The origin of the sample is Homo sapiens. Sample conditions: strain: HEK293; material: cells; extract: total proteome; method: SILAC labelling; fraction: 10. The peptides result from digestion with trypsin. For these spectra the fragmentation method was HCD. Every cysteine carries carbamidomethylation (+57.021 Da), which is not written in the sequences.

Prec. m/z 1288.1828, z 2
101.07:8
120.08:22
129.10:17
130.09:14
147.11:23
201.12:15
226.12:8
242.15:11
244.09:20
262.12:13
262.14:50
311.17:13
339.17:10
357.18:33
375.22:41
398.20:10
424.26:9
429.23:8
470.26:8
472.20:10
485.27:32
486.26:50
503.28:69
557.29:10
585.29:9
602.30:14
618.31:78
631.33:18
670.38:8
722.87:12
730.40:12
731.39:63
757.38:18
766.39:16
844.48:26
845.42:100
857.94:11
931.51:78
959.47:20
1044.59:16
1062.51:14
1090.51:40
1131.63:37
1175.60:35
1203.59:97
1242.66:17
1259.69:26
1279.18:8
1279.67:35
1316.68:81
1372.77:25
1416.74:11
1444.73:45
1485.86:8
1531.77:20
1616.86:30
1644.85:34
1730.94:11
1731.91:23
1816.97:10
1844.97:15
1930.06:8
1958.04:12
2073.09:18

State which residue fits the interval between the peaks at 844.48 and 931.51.
Between the peaks lies a gap of 87.03, matching serine (S), for which the residue mass is 87.03.

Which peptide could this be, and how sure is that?
FNVNRVDNMIIQSISLLDQLDK
Probability correct: 99%
Other contenders: none

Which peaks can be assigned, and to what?
101.07: imm Q
120.08: imm F
129.10: y1-H2O
130.09: y1-NH3
147.11: y1
201.12: internal SI
242.15: internal IQ
244.09: internal DQ
262.12: b2
262.14: y2
357.18: internal LDQ
375.22: y3
429.23: internal SLLD
470.26: internal LLDQ
472.20: internal DQLD
485.27: y4-H2O
486.26: y4-NH3
503.28: y4
618.31: y5
631.33: b5
722.87: b12++
730.40: b6
731.39: y6
757.38: b13-H2O++
766.39: b13++
844.48: y7
845.42: b7
857.94: b15-NH3++
931.51: y8
959.47: b8
1044.59: y9
1062.51: a9
1090.51: b9
1131.63: y10
1175.60: a10
1203.59: b10
1242.66: y11-NH3
1259.69: y11
1279.18: p-H2O++
1279.67: p-NH3++
1316.68: b11
1372.77: y12
1416.74: a12
1444.73: b12
1485.86: y13
1531.77: b13
1616.86: a14
1644.85: b14
1730.94: y15
1816.97: a16
1844.97: b16
1930.06: a17
1958.04: b17
2073.09: b18

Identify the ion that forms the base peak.
mz=845.42; ion=b7; description=the first 7 residues (FNVNRVD), charge 1+

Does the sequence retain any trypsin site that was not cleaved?
n = 1; after R5.